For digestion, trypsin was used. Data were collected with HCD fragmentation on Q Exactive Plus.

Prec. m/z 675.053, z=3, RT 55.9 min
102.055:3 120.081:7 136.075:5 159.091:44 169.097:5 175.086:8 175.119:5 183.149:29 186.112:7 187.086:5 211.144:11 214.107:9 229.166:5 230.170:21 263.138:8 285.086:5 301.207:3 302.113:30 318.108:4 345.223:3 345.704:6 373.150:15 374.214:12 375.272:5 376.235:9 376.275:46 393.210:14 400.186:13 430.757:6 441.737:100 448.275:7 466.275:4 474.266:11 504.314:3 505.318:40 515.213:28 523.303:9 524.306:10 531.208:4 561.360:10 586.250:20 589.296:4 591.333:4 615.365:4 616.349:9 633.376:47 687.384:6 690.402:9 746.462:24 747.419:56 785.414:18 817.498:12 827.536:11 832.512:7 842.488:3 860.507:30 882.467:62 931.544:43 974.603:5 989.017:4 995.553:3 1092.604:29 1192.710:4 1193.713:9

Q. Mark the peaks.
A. 441.737 y8²⁺, 882.467 y8, 747.419 b5, 931.544 b7, 860.507 b6, 1092.604 y10, 183.149 PI-CO internal, 230.170 cleaved tag, 785.414 y7, 393.210 y7²⁺, 474.266 y4, 211.144 PI internal, 561.360 b3, 690.402 b4, 832.512 a6, 448.275 b2, 120.081 immonium F, 175.119 y1, 169.097 AP internal, 589.296 y5, 301.207 b1, 504.314 PIPPV internal, 345.223 y3, 102.055 immonium E, 995.553 y9

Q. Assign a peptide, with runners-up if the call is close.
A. [+229.1629]-AFLEGLAPIPPVDEAVR
Confidence: secure
Lower-ranked matches: none close